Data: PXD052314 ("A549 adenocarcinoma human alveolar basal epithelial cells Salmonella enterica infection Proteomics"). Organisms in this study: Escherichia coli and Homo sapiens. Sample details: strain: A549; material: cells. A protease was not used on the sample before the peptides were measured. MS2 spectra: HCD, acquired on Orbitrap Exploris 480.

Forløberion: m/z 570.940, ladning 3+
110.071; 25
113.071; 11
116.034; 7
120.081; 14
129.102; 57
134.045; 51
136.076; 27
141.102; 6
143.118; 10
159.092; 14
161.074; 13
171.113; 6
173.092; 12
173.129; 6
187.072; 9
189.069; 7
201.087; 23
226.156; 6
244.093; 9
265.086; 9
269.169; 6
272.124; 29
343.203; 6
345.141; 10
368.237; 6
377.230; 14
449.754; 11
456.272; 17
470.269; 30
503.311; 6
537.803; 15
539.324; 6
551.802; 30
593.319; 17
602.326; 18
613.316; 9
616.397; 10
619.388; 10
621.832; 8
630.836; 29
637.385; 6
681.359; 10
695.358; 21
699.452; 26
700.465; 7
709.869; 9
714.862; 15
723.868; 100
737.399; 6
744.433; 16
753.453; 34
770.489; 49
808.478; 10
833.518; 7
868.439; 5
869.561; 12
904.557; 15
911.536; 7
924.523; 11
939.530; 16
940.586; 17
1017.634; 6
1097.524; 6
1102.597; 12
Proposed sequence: RKAFLHWYTGEGMD - very strong
Monoisotopic mass: 1709.7984 Da | Bonds covered: 10 of 13 | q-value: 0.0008 | Measured neutral mass: 1709.798 Da | Order taken from the database: R1-F4
Fragment assignments: [(110.07, "Imm-H"), (116.03, "y1-H2O"), (120.08, "Imm-F"), (134.05, "y1"), (136.08, "Imm-Y"), (159.09, "Imm-W"), (161.07, "GM-CO internal"), (187.07, "GE internal"), (189.07, "GM internal"), (244.09, "GEG internal"), (265.09, "y2"), (345.14, "TGEG internal"), (377.23, "b6^2+"), (470.27, "b7^2+"), (503.31, "b4"), (551.80, "b8^2+"), (593.32, "b9-H2O^2+"), (602.33, "b9^2+"), (616.40, "b5"), (621.83, "b10-H2O^2+"), (630.84, "b10^2+"), (695.36, "b11^2+"), (714.86, "b12-H2O^2+"), (723.87, "b12^2+"), (753.45, "b6"), (911.54, "a7"), (939.53, "b7"), (1102.60, "b8")]